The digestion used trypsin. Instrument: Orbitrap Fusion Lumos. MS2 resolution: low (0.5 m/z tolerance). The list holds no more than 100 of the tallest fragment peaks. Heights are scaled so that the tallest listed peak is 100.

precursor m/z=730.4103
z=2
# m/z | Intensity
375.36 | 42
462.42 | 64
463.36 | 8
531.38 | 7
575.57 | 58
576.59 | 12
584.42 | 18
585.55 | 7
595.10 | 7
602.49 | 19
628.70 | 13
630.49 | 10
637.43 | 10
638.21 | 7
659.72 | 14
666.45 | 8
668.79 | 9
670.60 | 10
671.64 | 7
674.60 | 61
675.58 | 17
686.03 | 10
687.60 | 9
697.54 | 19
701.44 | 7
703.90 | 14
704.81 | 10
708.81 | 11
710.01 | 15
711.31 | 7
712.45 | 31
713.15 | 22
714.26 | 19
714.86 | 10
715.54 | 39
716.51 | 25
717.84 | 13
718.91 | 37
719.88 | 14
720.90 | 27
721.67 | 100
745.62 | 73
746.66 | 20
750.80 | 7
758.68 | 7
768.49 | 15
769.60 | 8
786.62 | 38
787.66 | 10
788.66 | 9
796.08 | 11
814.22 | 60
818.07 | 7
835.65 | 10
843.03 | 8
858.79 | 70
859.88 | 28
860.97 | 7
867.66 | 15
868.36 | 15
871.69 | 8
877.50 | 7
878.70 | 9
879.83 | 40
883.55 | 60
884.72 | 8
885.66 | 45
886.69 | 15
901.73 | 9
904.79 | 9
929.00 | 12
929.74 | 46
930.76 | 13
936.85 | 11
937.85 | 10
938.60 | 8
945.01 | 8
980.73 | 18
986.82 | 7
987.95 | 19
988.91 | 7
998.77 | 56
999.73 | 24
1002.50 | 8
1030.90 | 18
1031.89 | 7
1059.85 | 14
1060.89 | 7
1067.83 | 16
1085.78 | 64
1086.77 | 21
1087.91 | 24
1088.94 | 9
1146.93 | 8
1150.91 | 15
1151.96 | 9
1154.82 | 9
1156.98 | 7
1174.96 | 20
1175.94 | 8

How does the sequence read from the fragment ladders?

The precursor at m/z 730.4103 with charge 2+ has a neutral mass of 1458.806 Da.

y ladder, starting at 19.018 for water plus a proton, read from the C-terminus:
y? 375.36: +356.34 = a stretch that the mass alone does not identify
y? 462.42: +87.06 = S
y? 575.57: +113.15 = L/I
y? 674.60: +99.03 = V
y? 745.62: +71.02 = A
y? 858.79: +113.17 = L/I
y? 929.74: +70.95 = A
y? 1030.90: +101.16 = T
y? 1087.91: +57.01 = G
y? 1174.96: +87.05 = S
How far from the last y ion to MH+? 284.85 = a mass that would fit E + R, or V + W

With a proton (1.007) as the starting point, the b ladder from the N-terminus reads:
b? 531.38: +530.37 = a stretch that the mass alone does not identify
b? 602.49: +71.11 = A
b? 715.54: +113.05 = L/I
b? 786.62: +71.08 = A
b? 885.66: +99.04 = V
b? 998.77: +113.11 = L/I
b? 1085.78: +87.01 = S
From the last b ion to the whole peptide (MH+, less water): 356.02 = a stretch that the mass alone does not identify

These steps get as far as <284.85>SGTALAVLS<356.34>, leaving the gaps open. Read L as L or I.

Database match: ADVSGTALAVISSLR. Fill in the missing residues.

284.85 = ADV (calculated 285.132)
356.34 = SLR (calculated 356.217)
Its calculated mass is 1458.804 Da, and the precursor gives 1458.806.

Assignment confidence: very high, 99%
Marked peaks: y3 375.36 | y4 462.42 | y5 575.57 | y6 674.60 | y7 745.62 | y8 858.79 | y9 929.74 | y10 1030.90 | y11 1087.91 | y12 1174.96 | b6 531.38 | b7 602.49 | b8 715.54 | b9 786.62 | b10 885.66 | b11 998.77 | b12 1085.78 | y12-18 1156.98 | b7-18 584.42 | b8-18 697.54 | b9-18 768.49 | b10-18 867.66 | b11-18 980.73 | b12-18 1067.83 | b13-18 1154.82 | a9 758.68 | precursor-18^2+ 721.67 | y4 M+1 463.36 | y5 M+1 576.59 | b7-18 M+1 585.55 | y6 M+1 675.58 | y7 M+1 746.66 | b9 M+1 787.66 | y8 M+1 859.88 | b10 M+1 886.69 | y9 M+1 930.76 | b11 M+1 999.73 | y10 M+1 1031.89 | b12 M+1 1086.77 | y11 M+1 1088.94 | y12 M+1 1175.94